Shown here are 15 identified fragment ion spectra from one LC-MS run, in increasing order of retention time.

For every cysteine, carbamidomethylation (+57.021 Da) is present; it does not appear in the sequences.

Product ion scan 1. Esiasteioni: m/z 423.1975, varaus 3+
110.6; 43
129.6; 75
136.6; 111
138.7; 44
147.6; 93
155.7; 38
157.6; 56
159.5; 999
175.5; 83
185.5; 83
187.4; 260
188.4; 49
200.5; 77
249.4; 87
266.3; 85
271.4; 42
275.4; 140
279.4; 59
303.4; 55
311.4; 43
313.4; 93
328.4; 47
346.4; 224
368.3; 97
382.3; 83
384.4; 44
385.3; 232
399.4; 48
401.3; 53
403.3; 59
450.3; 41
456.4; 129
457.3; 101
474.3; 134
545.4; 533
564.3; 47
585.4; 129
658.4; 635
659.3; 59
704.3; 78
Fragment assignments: 175.5 is y1 +R, 303.4 is y3 +GA, 450.3 is y4 +F, 564.3 is y5 +N, 266.3 is b2 +HQ, 403.3 is b3 +H, 279.4 is b5^2 +PG, 704.3 is b6 +M[+15.9949], 474.3 is b8-H2O^2
Interpretation: HQHPGM[+15.9949]NFGAR 0.90
Theoretical neutral mass: 1266.5676 Da | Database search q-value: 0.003 | Residues whose order the peaks leave open: H1-Q2, P4-G5, G9-A10

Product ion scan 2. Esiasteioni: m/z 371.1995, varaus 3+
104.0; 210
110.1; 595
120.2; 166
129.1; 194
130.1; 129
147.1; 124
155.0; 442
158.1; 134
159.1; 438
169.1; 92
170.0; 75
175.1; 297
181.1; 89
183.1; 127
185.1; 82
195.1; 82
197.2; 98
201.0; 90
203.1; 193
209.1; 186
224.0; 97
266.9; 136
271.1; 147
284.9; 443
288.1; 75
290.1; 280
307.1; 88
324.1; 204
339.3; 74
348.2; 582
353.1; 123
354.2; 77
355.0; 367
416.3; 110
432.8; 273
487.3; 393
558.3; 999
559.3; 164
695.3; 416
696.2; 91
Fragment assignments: 175.1 is y1 +R, 288.1 is y2 +I, 416.3 is y3 +Q, 487.3 is y4 +A, 558.3 is y5 +A, 695.3 is y6 +H, 348.2 is y6^2, 158.1 is y1-NH3, 339.3 is y6-H2O^2, 203.1 is a2, 271.1 is y2-NH3 or y5-NH3^2, 104.0 is Imm-M, 110.1 is Imm-H, 159.1 is Imm-W, 559.3 is y5+i
Interpretation: VMWHAAQIR 0.99
Theoretical neutral mass: 1110.5757 Da | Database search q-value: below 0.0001 | Residues whose order the peaks leave open: V1-W3

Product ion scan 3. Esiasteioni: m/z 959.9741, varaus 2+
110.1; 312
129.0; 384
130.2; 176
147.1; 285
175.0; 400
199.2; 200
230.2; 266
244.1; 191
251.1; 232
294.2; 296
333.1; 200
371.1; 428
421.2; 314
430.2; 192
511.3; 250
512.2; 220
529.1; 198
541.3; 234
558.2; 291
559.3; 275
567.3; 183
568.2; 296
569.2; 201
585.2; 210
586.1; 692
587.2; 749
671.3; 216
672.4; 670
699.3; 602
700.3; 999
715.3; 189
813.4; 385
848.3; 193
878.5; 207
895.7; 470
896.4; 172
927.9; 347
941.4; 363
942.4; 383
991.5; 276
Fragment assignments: 147.1 is y1 +K, 294.2 is y2 +M[+15.9949], 371.1 is b3 +DVR, 878.5 is b8, 991.5 is b9 +I, 813.4 is b15^2, 129.0 is y1-H2O
Interpretation: DVRPPAELISSM[+15.9949]NAQM[+15.9949]K 0.90
Theoretical neutral mass: 1917.9288 Da | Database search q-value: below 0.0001 | Residues whose order the peaks leave open: D1-R3, P4-L8, S10-Q15

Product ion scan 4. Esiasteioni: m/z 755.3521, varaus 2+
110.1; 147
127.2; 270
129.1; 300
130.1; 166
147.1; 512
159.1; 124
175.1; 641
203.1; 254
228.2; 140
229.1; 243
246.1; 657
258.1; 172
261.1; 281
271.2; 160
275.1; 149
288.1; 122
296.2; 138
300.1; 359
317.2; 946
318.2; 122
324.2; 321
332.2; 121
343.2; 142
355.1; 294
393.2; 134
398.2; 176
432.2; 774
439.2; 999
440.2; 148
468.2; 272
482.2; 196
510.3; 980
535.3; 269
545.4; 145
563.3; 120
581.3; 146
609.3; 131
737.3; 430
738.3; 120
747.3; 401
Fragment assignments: 147.1 is y1 +K, 261.1 is y2 +N, 398.2 is y3 +H, 535.3 is y4 +H, 747.3 is y6 +PD, 203.1 is b2 +AM, 332.2 is b3 +E, 129.1 is y1-H2O, 175.1 is a2, 110.1 is Imm-H
Interpretation: AMEGFNLPDHHNK 0.99
Theoretical neutral mass: 1508.6830 Da | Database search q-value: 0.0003 | Residues whose order the peaks leave open: A1-M2, G4-L7, P8-D9

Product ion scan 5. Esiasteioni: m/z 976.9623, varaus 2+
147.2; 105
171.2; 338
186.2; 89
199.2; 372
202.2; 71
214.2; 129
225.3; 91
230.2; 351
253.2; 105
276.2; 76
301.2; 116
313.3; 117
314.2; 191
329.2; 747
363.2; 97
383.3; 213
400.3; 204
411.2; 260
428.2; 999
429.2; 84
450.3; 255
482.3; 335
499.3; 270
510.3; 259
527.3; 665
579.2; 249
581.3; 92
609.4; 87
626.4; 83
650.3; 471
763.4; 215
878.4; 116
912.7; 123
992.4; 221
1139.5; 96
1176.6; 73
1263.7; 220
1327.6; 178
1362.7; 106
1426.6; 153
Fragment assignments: 147.2 is y1 +K, 276.2 is y2 +E, 363.2 is y3 +S, 450.3 is y4 +S, 579.2 is y5 +E, 650.3 is y6 +A, 763.4 is y7 +I, 878.4 is y8 +D, 992.4 is y9 +N, 1139.5 is y10 +M[+15.9949], 1327.6 is y12 +ST, 1426.6 is y13 +V, 199.2 is b2 +VV, 314.2 is b3 +D, 428.2 is b4 +N, 527.3 is b5 +V, 626.4 is b6 +V, 411.2 is b4-NH3, 510.3 is b5-NH3, 609.4 is b6-NH3, 171.2 is a2, 400.3 is a4, 499.3 is a5, 429.2 is b4+i
Interpretation: VVDNVVSTM[+15.9949]NDIAESSEK 0.99
Theoretical neutral mass: 1951.9045 Da | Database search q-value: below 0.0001 | Residues whose order the peaks leave open: S7-T8

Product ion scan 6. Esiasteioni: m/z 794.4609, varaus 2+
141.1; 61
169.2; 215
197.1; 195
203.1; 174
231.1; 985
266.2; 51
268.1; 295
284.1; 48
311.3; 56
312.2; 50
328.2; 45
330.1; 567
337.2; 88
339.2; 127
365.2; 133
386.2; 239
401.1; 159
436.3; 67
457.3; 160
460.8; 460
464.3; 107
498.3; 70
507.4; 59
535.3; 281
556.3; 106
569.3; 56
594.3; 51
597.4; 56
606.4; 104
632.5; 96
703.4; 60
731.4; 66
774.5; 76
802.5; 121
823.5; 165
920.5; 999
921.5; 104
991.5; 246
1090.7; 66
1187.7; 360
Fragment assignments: 386.2 is y4, 457.3 is y5 +A, 556.3 is y6 +V, 823.5 is y9 +PAV, 920.5 is y10 +P, 460.8 is y10^2, 991.5 is y11 +A, 1090.7 is y12 +V, 1187.7 is y13 +P, 594.3 is y13^2, 231.1 is b2 +TE, 330.1 is b3 +V, 401.1 is b4 +A, 498.3 is b5 +P, 597.4 is b6 +V, 203.1 is a2, 569.3 is a6, 921.5 is y10+i
Interpretation: TEVAPVAPPAVVAPAAK 0.99
Theoretical neutral mass: 1586.9032 Da | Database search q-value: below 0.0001 | Residues whose order the peaks leave open: T1-E2, P9-V11, P14-K17

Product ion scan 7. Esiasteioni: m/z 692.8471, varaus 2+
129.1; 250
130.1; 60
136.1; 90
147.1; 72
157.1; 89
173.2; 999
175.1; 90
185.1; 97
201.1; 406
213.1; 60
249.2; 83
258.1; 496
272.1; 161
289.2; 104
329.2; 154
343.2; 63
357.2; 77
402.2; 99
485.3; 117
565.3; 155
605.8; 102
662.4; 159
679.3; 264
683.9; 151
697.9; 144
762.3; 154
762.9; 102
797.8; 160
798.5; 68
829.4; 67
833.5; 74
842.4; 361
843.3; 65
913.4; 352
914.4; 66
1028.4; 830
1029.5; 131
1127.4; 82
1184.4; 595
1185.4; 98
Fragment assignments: 175.1 is y1 +R, 289.2 is y2 +N, 402.2 is y3 +I, 565.3 is y4 +Y, 679.3 is y5 +N, 842.4 is y6 +Y, 913.4 is y7 +A, 1028.4 is y8 +D, 1127.4 is y9 +V, 1184.4 is y10 +G, 201.1 is b2 +SI, 258.1 is b3 +G, 357.2 is b4 +V, 157.1 is y1-H2O, 272.1 is y2-NH3, 173.2 is a2, 329.2 is a4, 683.9 is precursor-H2O^2, 136.1 is Imm-Y, 843.3 is y6+i, 914.4 is y7+i, 1029.5 is y8+i, 1185.4 is y10+i
Interpretation: SIGVDAYNYINR 0.99
Theoretical neutral mass: 1383.6783 Da | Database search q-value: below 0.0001 | Residues whose order the peaks leave open: S1-I2

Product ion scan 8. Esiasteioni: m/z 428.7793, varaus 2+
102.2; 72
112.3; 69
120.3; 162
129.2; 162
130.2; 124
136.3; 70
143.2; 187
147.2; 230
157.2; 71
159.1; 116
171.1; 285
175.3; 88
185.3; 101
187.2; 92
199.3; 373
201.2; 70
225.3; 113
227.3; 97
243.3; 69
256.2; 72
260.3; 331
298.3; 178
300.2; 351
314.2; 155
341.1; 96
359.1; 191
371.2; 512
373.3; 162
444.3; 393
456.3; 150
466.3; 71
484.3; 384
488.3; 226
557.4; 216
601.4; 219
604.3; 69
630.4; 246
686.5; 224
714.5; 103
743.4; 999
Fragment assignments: 147.2 is y1 +K, 260.3 is y2 +I, 373.3 is y3 +I, 444.3 is y4 +A, 557.4 is y5 +L, 686.5 is y6 +E, 743.4 is y7 +G, 171.1 is b2 +LG, 300.2 is b3 +E, 484.3 is b5 +LA, 129.2 is y1-H2O, 243.3 is y2-NH3, 466.3 is b5-H2O, 143.2 is a2, 456.3 is a5
Interpretation: LGELAIIK 0.99
Theoretical neutral mass: 855.5430 Da | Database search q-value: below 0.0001 | Residues whose order the peaks leave open: none

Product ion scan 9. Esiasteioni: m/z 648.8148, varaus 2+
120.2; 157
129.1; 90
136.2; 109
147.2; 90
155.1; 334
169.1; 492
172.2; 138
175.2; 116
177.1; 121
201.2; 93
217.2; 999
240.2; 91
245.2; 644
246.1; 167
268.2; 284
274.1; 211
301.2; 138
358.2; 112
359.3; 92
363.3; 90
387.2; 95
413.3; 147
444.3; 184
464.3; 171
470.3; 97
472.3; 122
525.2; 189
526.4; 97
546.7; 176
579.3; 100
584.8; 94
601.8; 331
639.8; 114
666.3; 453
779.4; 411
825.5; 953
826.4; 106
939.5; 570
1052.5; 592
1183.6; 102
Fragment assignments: 147.2 is y1 +K, 363.3 is y3 +TD, 464.3 is y4 +T, 579.3 is y5 +D, 666.3 is y6 +S, 779.4 is y7 +I, 939.5 is y8 +C, 470.3 is y8^2, 1052.5 is y9 +L, 1183.6 is y10 +M, 245.2 is b2 +IM, 358.2 is b3 +L, 129.1 is y1-H2O, 217.2 is a2, 639.8 is precursor-H2O^2
Interpretation: IMLCISDTTDK 0.99
Theoretical neutral mass: 1295.6101 Da | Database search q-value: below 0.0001 | Residues whose order the peaks leave open: T9-D10

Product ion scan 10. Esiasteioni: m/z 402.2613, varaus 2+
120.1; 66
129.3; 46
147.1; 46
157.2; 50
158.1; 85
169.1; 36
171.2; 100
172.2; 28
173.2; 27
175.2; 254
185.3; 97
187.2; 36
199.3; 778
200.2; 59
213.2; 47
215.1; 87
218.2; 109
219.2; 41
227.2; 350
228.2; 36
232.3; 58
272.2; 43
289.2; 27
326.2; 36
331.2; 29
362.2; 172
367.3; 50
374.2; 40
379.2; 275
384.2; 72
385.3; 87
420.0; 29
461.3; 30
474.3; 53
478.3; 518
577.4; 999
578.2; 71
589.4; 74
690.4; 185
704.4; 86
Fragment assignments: 175.2 is y1 +R, 232.3 is y2 +G, 379.2 is y3 +F, 478.3 is y4 +V, 577.4 is y5 +V, 289.2 is y5^2, 690.4 is y6 +L, 227.2 is b2 +LL, 326.2 is b3 +V, 157.2 is y1-H2O, 158.1 is y1-NH3, 215.1 is y2-NH3, 362.2 is y3-NH3, 461.3 is y4-NH3, 199.3 is a2, 120.1 is Imm-F, 578.2 is y5+i
Interpretation: LLVVFGR 0.99
Theoretical neutral mass: 802.5065 Da | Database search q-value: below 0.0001 | Residues whose order the peaks leave open: none

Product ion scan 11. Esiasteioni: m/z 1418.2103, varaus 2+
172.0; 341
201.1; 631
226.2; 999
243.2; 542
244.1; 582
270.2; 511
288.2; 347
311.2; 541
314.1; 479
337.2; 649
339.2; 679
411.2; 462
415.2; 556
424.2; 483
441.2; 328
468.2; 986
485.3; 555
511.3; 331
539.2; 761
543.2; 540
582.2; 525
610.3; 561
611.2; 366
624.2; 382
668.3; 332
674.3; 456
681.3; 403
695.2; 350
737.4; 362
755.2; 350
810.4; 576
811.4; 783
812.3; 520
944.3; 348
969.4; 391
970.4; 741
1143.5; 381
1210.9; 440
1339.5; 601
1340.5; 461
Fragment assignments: 244.1 is y2 +PK, 415.2 is y4 +GN, 543.2 is y5 +Q, 674.3 is y6 +M, 811.4 is y7 +H, 201.1 is b2 +SL, 288.2 is b3 +S, 226.2 is y2-H2O, 270.2 is b3-H2O, 624.2 is b7-H2O, 737.4 is b8-H2O, 755.2 is b8 or y14^2, 812.3 is y7+i
Interpretation: SLSEPGALEAAAETGLPVSLMHMQGNPK 0.90
Theoretical neutral mass: 2834.3943 Da | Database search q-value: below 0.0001 | Residues whose order the peaks leave open: S1-L2, E4-M21, G25-N26, P27-K28

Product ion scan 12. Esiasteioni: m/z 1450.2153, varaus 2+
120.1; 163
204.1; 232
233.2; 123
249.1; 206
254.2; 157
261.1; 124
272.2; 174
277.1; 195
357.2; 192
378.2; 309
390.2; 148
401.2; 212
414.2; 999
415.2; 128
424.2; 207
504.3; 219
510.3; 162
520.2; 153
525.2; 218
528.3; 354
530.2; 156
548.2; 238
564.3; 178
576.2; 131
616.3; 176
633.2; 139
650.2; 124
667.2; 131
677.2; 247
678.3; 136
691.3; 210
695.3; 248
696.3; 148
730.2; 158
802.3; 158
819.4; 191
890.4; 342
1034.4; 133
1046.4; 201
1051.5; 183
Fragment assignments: 204.1 is y2 +GK, 414.2 is y4 +PL, 528.3 is y5 +N, 691.3 is y6 +Y, 819.4 is y7 +Q, 890.4 is y8 +A, 272.2 is b3 +GIT, 548.2 is b5 +FE, 695.3 is b6 +F, 1051.5 is b9 +INE, 510.3 is y5-H2O, 802.3 is y7-NH3, 254.2 is b3-H2O, 401.2 is b4-H2O, 530.2 is b5-H2O, 677.2 is b6-H2O, 1034.4 is b9-NH3, 520.2 is a5, 667.2 is a6, 1046.4 is y10 or y19^2, 120.1 is Imm-F, 415.2 is y4+i, 678.3 is b6-H2O+i, 696.3 is b6+i
Interpretation: GITFEFINELPYEADNGVAQYNPLGK 0.90
Theoretical neutral mass: 2898.4076 Da | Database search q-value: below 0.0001 | Residues whose order the peaks leave open: G1-T3, F4-E5, I7-E9, L10-V18, P23-L24, G25-K26

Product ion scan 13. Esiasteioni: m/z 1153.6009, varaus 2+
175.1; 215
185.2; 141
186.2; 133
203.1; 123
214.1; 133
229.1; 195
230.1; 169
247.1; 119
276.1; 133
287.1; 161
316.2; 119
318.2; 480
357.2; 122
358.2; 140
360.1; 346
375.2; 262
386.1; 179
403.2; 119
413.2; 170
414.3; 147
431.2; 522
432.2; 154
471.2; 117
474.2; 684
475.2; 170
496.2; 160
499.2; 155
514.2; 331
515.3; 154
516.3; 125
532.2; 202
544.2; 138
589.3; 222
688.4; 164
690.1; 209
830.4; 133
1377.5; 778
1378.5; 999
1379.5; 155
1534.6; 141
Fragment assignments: 175.1 is y1 +R, 276.1 is y2 +T, 375.2 is y3 +V, 474.2 is y4 +V, 589.3 is y5 +D, 688.4 is y6 +V, 1377.5 is y12, 229.1 is b2 +ID, 360.1 is b3 +M, 431.2 is b4 +A, 544.2 is b5 +L, 830.4 is b8 +TQG, 357.2 is y3-H2O, 358.2 is y3-NH3, 413.2 is b4-H2O, 403.2 is a4, 432.2 is b4+i, 475.2 is y4+i
Interpretation: IDMALTQGVPSFMQVVDVVTR 0.99
Theoretical neutral mass: 2305.1810 Da | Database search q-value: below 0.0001 | Residues whose order the peaks leave open: I1-D2, T6-G8, P10-V15

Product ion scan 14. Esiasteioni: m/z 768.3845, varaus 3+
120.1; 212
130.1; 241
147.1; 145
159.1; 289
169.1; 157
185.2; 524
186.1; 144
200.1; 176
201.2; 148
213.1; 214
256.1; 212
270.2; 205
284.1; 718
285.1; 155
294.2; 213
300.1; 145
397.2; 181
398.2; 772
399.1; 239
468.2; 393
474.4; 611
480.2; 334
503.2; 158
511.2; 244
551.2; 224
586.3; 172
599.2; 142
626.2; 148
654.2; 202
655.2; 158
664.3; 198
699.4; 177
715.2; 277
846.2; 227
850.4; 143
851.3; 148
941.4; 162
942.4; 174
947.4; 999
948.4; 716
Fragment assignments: 147.1 is y1 +K, 294.2 is y2 +F, 480.2 is y3 +W, 551.2 is y4 +A, 664.3 is y5 +L, 850.4 is y7 +AD, 947.4 is y8 +P, 474.4 is y8^2, 213.1 is b2 +VI, 270.2 is b3 +G, 715.2 is b7, 846.2 is b8 +M, 130.1 is y1-NH3, 626.2 is b6-H2O, 185.2 is a2, 120.1 is Imm-F, 159.1 is Imm-W, 948.4 is y8+i
Interpretation: VIGMENAMPWNLPADLAWFK 0.99
Theoretical neutral mass: 2302.1279 Da | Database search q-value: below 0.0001 | Residues whose order the peaks leave open: V1-I2, M4-A7, P9-L12, A14-D15

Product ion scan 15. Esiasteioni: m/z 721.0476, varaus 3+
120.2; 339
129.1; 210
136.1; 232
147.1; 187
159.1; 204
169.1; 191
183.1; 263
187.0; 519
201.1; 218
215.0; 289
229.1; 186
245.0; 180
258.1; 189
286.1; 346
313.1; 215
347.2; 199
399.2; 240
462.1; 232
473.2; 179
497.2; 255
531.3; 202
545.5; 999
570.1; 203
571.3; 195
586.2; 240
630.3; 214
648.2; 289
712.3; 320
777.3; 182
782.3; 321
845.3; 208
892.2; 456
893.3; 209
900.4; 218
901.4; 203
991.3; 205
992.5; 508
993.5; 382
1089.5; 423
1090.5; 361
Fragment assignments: 147.1 is y1 +K, 782.3 is y6, 992.5 is y8 +PI, 1089.5 is y9 +P, 545.5 is y9^2, 399.2 is b4, 845.3 is b8, 129.1 is y1-H2O, 120.2 is Imm-F, 993.5 is y8+i, 1090.5 is y9+i
Interpretation: LGVEEGMELNPPIFDLFLK 0.90
Theoretical neutral mass: 2160.1177 Da | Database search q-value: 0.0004 | Residues whose order the peaks leave open: L1-E4, E5-E8, L9-N10, P12-I13, F14-L18

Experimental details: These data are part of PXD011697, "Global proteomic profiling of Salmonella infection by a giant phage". The sample was sourced from Salmonella phage SPN3US. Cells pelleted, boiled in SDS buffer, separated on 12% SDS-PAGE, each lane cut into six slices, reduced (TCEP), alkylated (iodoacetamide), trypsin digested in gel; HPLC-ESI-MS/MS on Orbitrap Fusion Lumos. Conditions of this sample: material: cells; medium: M9CA medium with glucose. Digested with trypsin. Note that the instrument was Orbitrap Fusion Lumos. MS2 resolution: low (0.5 m/z tolerance).